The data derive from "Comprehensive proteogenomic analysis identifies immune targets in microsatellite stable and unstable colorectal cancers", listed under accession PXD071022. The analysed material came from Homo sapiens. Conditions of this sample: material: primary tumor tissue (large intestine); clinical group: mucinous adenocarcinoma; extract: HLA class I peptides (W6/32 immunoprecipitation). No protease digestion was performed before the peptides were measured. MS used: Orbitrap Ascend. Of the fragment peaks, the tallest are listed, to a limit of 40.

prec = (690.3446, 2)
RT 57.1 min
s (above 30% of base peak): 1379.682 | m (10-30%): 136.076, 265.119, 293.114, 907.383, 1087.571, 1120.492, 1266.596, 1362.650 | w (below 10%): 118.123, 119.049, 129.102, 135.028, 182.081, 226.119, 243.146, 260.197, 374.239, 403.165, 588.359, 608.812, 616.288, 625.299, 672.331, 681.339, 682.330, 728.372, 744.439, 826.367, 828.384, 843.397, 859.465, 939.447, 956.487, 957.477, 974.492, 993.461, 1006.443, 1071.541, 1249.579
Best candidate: YEIDDRDVNKI (confident, 99%)
Mods: none
Elemental formula: C59H94N16O22
Protein match: La-related protein 1 (LARP1, Q6PKG0)
Location: 633-643
Organism: Homo sapiens
Measured neutral mass: 1378.675 Da
Residues whose order the peaks leave open: R6-D7, K10-I11
Ions assigned: 1379.68 is precursor; 1120.49 is b9; 265.12 is a2; 1087.57 is y9; 136.08 is Y immonium; 293.11 is b2; 907.38 is b7; 1006.44 is b8; 974.49 is y8; 956.49 is y8-H2O; 260.20 is y2; 744.44 is y6; 616.29 is b10-NH3^2+; 859.47 is y7; 681.34 is precursor-H2O^2+; 608.81 is y10^2+; 374.24 is y3